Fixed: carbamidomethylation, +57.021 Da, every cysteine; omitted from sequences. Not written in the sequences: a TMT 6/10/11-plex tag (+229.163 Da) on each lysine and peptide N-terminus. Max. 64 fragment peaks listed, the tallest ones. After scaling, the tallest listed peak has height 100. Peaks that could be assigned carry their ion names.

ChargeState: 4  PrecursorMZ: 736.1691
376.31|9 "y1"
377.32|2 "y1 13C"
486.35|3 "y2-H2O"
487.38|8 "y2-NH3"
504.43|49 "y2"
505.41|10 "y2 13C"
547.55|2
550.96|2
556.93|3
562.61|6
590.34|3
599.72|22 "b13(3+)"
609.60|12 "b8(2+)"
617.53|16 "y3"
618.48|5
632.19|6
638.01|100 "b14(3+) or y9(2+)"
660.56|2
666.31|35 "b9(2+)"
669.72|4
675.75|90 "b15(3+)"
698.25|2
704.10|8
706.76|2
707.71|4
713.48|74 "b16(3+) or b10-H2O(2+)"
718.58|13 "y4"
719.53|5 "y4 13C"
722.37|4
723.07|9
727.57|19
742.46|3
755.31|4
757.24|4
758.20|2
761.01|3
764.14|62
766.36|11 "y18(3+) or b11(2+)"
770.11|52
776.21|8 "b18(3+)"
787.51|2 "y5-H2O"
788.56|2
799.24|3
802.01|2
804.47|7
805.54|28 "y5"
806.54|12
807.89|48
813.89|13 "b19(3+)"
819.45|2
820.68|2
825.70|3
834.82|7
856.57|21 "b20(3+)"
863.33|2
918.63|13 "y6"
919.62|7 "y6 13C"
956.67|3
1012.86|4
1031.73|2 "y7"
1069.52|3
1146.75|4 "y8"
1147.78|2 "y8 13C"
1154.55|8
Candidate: YRPQTLNDLISHQDILSTIQK
How sure: 0.99
PTMs: only the fixed ones
Elemental formula: C125[13C]8H219N33[15N]2O39
Theoretical neutral mass: 2940.6439 Da
Intensity explained: 64%
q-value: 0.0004
Protein match: Replication factor C subunit 5 (RFC5, P40937)
Taxon: Homo sapiens
Residues the ladder does not order: Y1-D8, I10-Q13

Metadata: The sample is from Homo sapiens. Conditions of this sample: run type: fraction series; strain: Jurkat; material: cells; health: T-cell acute lymphoblastic leukemia cell line; time: 4 hours; tmt channels: vehicle (DMSO) x3, ALV1 1 µM, ALV2 1 µM; fraction: 24. Digestion: trypsin. Fragment spectra were generated by CID and measured on Orbitrap Fusion Lumos. Fragments were measured at unit resolution, so match them within 0.5 m/z.